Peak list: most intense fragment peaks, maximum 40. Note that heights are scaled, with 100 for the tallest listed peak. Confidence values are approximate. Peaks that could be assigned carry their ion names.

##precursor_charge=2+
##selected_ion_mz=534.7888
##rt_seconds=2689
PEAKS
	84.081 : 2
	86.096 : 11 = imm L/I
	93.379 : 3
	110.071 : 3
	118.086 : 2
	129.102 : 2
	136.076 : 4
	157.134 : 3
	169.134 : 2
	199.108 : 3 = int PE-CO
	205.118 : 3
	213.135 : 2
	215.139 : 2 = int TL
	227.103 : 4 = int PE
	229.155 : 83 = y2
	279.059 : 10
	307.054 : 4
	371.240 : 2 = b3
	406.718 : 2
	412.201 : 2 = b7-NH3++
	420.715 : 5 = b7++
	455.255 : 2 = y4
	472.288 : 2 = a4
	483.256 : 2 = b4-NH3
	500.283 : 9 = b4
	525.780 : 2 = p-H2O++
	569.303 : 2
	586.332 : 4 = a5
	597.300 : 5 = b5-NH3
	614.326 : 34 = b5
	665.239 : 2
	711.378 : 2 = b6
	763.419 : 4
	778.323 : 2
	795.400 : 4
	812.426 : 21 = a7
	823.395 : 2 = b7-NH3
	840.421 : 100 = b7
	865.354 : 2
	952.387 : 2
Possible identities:
1. RTLENPEPL (secure)
Molecular formula: C46H77N13O16
Mass error: +1.8 ppm
Protein: TRPM8 channel-associated factor 1 (TCAF1, Q9Y4C2)
Protein's organism: Homo sapiens

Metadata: The sample was sourced from Homo sapiens. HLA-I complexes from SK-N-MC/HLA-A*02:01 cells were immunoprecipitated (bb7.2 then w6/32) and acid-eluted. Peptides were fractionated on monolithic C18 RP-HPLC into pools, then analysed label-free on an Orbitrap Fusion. Sample conditions: run type: fraction series; strain: SK-N-MC expressing HLA-A*02:01; material: cells; health: Ewing sarcoma; treatment: interferon gamma; dose: 100 IU/mL; time: 24 h; extract: HLA class I peptides (bb7.2 immunoprecipitation); fraction: 5. These are peptides measured without any protease digest. These are HCD spectra acquired on Orbitrap Fusion.